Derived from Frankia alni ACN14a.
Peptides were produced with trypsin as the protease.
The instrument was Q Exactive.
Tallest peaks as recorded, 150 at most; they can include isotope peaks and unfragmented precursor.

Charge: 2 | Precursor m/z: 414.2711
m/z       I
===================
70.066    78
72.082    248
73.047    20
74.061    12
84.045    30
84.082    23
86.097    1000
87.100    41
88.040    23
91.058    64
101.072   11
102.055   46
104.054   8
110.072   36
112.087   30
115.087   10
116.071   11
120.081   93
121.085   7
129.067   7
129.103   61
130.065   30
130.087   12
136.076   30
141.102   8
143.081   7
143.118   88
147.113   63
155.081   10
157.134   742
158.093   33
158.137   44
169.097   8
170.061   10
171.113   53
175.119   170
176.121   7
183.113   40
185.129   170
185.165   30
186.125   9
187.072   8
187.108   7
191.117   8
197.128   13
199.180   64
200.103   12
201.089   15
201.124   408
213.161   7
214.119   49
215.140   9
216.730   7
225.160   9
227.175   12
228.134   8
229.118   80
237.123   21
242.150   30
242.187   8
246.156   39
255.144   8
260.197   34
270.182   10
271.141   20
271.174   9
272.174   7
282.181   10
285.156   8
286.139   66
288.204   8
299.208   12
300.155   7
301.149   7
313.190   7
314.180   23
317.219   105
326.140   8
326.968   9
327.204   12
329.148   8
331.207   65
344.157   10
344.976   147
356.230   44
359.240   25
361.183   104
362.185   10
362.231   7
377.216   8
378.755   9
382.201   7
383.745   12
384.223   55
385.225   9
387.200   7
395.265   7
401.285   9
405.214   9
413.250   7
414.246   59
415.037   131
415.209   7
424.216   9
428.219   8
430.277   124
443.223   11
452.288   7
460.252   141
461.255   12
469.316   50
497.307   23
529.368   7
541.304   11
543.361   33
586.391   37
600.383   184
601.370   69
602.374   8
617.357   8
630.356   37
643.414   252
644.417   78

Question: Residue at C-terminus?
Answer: The residue is lysine (K).

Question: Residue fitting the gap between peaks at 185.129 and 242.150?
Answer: The gap is 57.021, which matches glycine (G), residue mass 57.021.

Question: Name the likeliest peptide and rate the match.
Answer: ALGGVLGLK (90%)

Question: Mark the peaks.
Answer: 86.097 = immonium L/I | 157.134 = a2+ | 643.414 = y7+ | 72.082 = immonium V | 185.129 = b2+ | 317.219 = y3+ | 143.118 = int(LG-CO) | 644.417 = y7+ iso1 | 147.113 = y1+ | 129.103 = y1-H2O+ | 171.113 = int(LG) | 214.119 = int(GGV) | 158.137 = a2+ iso1 | 87.100 = immonium L/I iso1 | 586.391 = y6+ | 260.197 = y2+ | 242.150 = b3+ | 185.165 = int(VL-CO) | 84.082 = immonium K-NH3 | 130.087 = y1-NH3+ | 327.204 = int(LGGV) | 299.208 = y3-H2O+ | 270.182 = int(GVL) | 378.755 = y8++ | 242.187 = y2-H2O+ | 228.134 = int(LGG) | 529.368 = y5+ | 213.161 = int(VL)
Likely also present: DLGLVGVR, charge 2, m/z 414.75; its peaks: 175.119 = y1+ | 229.118 = b2+ | 286.139 = b3+ | 331.207 = y3+ | 430.277 = y4+ | 543.361 = y5+ | 600.383 = y6+